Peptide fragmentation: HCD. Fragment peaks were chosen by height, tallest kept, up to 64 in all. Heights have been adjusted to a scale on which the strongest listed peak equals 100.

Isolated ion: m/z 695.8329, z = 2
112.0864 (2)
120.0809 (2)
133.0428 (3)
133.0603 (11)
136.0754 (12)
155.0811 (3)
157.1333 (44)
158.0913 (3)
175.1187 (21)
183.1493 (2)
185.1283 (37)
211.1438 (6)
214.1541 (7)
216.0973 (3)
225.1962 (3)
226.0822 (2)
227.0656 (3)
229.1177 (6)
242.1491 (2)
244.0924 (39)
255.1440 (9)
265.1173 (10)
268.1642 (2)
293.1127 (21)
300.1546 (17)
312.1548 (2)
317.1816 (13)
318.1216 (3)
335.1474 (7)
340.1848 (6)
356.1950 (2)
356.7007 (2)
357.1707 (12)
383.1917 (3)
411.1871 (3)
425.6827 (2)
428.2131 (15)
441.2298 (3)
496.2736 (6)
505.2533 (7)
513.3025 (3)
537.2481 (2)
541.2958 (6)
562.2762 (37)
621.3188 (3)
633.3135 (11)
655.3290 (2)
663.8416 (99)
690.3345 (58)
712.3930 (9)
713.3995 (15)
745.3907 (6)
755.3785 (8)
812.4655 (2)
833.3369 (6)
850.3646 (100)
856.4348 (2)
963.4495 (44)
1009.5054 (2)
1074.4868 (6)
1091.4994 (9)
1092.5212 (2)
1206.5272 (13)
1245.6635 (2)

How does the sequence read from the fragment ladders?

Precursor m/z 695.8329 at 2+ works out to 1389.651 Da neutral mass.

y ions read from the C-terminal end; the starting point is water plus a proton (19.018):
y1 175.1187: +156.1009 = R
y2 335.1474: +160.0287 = C(+57.02)
y4 505.2533: +170.1059 = perhaps A + V, or G + L/I (order unknown)
y5 562.2762: +57.0229 = G
y6 633.3135: +71.0373 = A
y7 690.3345: +57.0210 = G
y8 850.3646: +160.0301 = C(+57.02)
y9 963.4495: +113.0849 = L/I
y10 1091.4994: +128.0499 = Q
y11 1206.5272: +115.0278 = D
From the final y ion to the whole peptide (MH+): 184.13 = perhaps A + L/I (order unknown)

b ions: N-terminus first, starting mass one proton (1.007):
b2 185.1283: +184.1210 = perhaps A + L/I (order unknown)
b3 300.1546: +115.0263 = D
b4 428.2131: +128.0585 = Q
b5 541.2958: +113.0827 = L/I

So far the sequence reads (184.1210 Da)DQLC(cam)GAG(170.1059 Da)C(cam)R, with masses in place of the unread parts. Read L as L or I.

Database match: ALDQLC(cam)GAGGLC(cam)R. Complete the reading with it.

Gap 184.1210 -> AL (184.121)
Gap 170.1059 -> GL (170.106)
Peptide mass: 1389.649 Da (calculated).

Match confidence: confident, 99%
Ions assigned:
m/z 112.0864: imm(R-NH3)
m/z 133.0428: imm(C(cam))
m/z 157.1333: a2
m/z 158.0913: y1-NH3
m/z 175.1187: y1
m/z 185.1283: b2
m/z 214.1541: internal QL-CO
m/z 216.0973: internal DQ-CO
m/z 229.1177: internal LD
m/z 242.1491: internal QL
m/z 244.0924: internal DQ
m/z 300.1546: b3
m/z 318.1216: y2-NH3
m/z 335.1474: y2
m/z 411.1871: b4-NH3
m/z 425.6827: y8²⁺
m/z 428.2131: b4
m/z 505.2533: y4
m/z 513.3025: a5
m/z 541.2958: b5
m/z 562.2762: y5
m/z 633.3135: y6
m/z 690.3345: y7
m/z 833.3369: y8-NH3
m/z 850.3646: y8
m/z 963.4495: y9
m/z 1074.4868: y10-NH3
m/z 1091.4994: y10
m/z 1206.5272: y11